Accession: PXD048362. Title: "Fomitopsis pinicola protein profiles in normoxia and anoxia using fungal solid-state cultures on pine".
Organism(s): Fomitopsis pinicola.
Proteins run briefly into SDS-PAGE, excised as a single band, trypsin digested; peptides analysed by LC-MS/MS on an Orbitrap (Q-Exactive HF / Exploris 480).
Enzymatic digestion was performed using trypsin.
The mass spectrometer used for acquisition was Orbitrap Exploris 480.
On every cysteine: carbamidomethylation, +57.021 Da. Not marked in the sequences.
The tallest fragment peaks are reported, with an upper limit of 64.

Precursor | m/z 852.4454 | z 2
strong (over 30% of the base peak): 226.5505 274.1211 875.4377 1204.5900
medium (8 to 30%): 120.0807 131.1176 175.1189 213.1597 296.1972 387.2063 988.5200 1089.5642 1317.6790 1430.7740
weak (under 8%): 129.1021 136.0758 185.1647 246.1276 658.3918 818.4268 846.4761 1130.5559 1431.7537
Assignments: y1 +R 175.1189; y6 658.3918; y7 +C 818.4268; y8 +G 875.4377; y9 +I 988.5200; y10 +T 1089.5642; y11 +D 1204.5900; y12 +I 1317.6790; y13 +L 1430.7740; b2 +LC 274.1211; b3 +L 387.2063; a2 246.1276
Hits: {"LCLIDTIGCGLEALR": 0.99}
Mods: only the fixed ones
Elemental formula: C72H126N20O23S2
Calculated monoisotopic mass: 1702.8746 Da
Precursor mass error: +1.0 ppm
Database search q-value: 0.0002